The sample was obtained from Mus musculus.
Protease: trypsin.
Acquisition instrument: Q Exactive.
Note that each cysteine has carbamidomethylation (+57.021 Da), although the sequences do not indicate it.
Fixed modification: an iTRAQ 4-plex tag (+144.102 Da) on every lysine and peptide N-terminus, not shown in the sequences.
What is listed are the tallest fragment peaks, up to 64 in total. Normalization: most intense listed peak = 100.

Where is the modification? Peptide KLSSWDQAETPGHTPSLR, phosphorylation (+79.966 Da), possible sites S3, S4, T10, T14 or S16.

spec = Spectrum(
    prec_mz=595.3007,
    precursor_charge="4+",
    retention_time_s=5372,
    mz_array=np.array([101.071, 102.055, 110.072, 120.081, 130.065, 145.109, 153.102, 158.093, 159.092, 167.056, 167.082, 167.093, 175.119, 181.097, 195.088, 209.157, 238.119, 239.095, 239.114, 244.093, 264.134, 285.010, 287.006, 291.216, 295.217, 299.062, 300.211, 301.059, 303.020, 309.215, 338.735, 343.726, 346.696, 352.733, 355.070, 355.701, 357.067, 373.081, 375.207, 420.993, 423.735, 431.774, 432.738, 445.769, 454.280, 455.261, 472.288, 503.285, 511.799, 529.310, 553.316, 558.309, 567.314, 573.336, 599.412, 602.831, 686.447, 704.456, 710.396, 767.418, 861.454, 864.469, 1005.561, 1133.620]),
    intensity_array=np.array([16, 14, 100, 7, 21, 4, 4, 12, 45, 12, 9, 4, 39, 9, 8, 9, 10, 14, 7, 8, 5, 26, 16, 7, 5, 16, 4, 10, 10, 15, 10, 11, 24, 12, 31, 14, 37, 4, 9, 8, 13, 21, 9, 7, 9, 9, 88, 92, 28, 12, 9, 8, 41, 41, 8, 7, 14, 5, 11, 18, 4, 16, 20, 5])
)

The signal assigned to y5 at 573.336, y7 at 767.418 and y8 at 864.469 is compatible with T10 and not with T14. The modification must be on T10, not on S4, to fit b6(2+) at 503.285, b7(2+) at 567.314 and b6 at 1005.561. The evidence from y4 at 472.288, y5 at 573.336 and y7 at 767.418 fits T10 and not S16. The modification is placed on T10, which gives KLSSWDQAET(ph)PGHTPSLR.

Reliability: almost certain, 99%
Peak identities: 101.071 [imm. Q]; 102.055 [imm. E]; 110.072 [imm. H]; 145.109 [tag ion]; 158.093 [y1-17]; 159.092 [imm. W]; 167.093 [int. GH-28]; 175.119 [y1]; 195.088 [int. GH]; 209.157 [b1(2+)]; 239.114 [int. HT]; 244.093 [int. DQ]; 300.211 [b3-18(2+)]; 309.215 [b3(2+)]; 343.726 [b4-18(2+)]; 346.696 [y6-18(2+)]; 352.733 [b4(2+)]; 355.701 [y6(2+)]; 375.207 [y7-18(2+)]; 423.735 [y8-18(2+)]; 432.738 [y8(2+)]; 445.769 [b5(2+)]; 454.280 [y4-18]; 455.261 [y4-17]; 472.288 [y4]; 503.285 [b6(2+)]; 558.309 [b7-18(2+)]; 567.314 [b7(2+)]; 573.336 [y5]; 599.412 [b3-18]; 602.831 [b8(2+)]; 686.447 [b4-18]; 704.456 [b4]; 710.396 [y6]; 767.418 [y7]; 864.469 [y8]; 1005.561 [b6]; 1133.620 [b7]